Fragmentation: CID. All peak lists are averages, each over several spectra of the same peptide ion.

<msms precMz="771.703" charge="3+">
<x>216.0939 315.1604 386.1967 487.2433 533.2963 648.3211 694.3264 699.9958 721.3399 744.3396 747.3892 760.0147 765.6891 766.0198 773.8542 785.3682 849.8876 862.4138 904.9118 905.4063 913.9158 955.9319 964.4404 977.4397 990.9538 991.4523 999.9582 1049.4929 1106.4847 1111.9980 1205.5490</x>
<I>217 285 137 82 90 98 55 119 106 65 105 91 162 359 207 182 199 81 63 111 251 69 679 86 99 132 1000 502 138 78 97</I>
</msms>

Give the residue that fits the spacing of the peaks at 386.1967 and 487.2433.
The two peaks differ by 101.0466; this matches threonine (T), residue mass 101.0477.

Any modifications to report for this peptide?
No, nothing to report.

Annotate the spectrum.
{"216.09": "b2", "315.16": "b3", "386.20": "b4", "487.24": "b5", "533.30": "y4", "648.32": "y5", "700.00": "y19(3+)", "721.34": "y12(2+)", "744.34": "b7", "747.39": "y6", "765.69": "prec-18(3+)", "766.02": "prec-17(3+)", "785.37": "y14(2+)", "849.89": "y15(2+)", "862.41": "y7", "904.91": "y16-18(2+)", "905.41": "y16-17(2+)", "913.92": "y16(2+)", "955.93": "y17-17(2+)", "964.44": "y17(2+)", "977.44": "y8", "990.95": "y18-18(2+)", "991.45": "b10-18", "999.96": "y18(2+)", "1049.49": "y19(2+)", "1106.48": "y9", "1205.55": "y10"}

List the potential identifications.
TNVATQEGAHVVEDDVDETKR [very strong]